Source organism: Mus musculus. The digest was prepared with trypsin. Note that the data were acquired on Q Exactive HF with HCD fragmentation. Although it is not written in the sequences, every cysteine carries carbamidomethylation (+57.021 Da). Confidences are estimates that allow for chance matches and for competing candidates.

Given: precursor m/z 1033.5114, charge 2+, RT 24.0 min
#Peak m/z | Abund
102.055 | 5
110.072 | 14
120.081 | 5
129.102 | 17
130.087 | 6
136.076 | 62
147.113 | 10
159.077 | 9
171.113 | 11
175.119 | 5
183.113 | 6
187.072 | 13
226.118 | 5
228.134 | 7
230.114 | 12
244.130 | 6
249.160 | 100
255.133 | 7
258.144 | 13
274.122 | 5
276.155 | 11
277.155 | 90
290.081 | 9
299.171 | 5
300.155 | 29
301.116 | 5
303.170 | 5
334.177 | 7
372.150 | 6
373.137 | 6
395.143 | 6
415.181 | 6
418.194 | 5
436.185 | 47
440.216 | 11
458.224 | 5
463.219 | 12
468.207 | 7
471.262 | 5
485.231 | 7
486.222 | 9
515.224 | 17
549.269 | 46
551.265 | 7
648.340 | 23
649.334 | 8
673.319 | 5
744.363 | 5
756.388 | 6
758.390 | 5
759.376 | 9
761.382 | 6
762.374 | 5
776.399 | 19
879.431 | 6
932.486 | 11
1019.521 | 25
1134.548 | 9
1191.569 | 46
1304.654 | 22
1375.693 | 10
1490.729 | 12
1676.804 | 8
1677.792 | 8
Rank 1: LYIGEN[Deamidated]ALGDSGVQVLCEK
Match probability: 95%
Molecular formula: C89H144N22O32S
Calculated monoisotopic mass: 2065.0038 Da
Precursor error: +2.2 ppm
Share of listed intensity explained: 80%
Bond coverage: 15 of 18
Observed mass: 2065.008 Da
Peak assignments: imm(E) 102.06, y(1)-18 129.10, y(1)-17 130.09, imm(Y) 136.08, y(1) 147.11, GE-28 internal 159.08, IG internal 171.11, GE internal 187.07, SGV-18 internal 226.12, VQ internal 228.13, SGV internal 244.13, a(2) 249.16, y(2)-18 258.14, LC internal 274.12, y(2) 276.16, b(2) 277.16, CE internal 290.08, IGE internal 300.16, YIG internal 334.18, GEN[Deamidated]A internal 373.14, IGEN[Deamidated] internal 415.18, y(3) 436.19, YIGE internal 463.22, y(4) 549.27, y(5) 648.34, b(6)-18 673.32, b(7)-18 744.36, y(6)-18 758.39, y(6)-17 759.38, b(7) 762.37, y(6) 776.40, b(9) 932.49, y(9) 1019.52, b(11) 1134.55, b(12) 1191.57, y(12) 1304.65, y(13) 1375.69, y(14) 1490.73, y(16) 1676.80